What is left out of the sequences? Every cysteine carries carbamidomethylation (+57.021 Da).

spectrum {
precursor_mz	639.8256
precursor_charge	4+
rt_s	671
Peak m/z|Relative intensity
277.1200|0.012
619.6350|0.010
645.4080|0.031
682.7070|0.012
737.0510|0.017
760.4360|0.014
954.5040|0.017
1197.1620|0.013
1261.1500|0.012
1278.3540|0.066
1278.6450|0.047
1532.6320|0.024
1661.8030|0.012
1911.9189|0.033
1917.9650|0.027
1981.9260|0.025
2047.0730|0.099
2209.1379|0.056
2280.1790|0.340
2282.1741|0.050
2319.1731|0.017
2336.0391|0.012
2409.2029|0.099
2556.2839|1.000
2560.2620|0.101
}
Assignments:
645.4080,y6
760.4360,y7 +D
2209.1379,y19
737.0510,y19 3+
2280.1790,y20 +A
2409.2029,y21 +E
277.1200,b2 +FE
1278.6450,parent 2+
2556.2839,parent
Top candidate: FEAYGWHVIRDIDGHDAASIKR [90%]
Modified residues: none
Formula: C115H170N34O33
Mass error: +2.5 ppm
Cleavages seen: 5 of 21
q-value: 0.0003
Protein match: Transketolase 1 (tktA, P27302)
Location: 205-226
Order not fixed by the main ion series: Y4-H15, A17-R22

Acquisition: Sample origin: Escherichia coli. The sample: material: affinity-purified GFP-mCherry reporter protein; extract: trypsin and chymotrypsin digest. The enzyme used for digestion was trypsin. The peptides were measured on timsTOF Pro.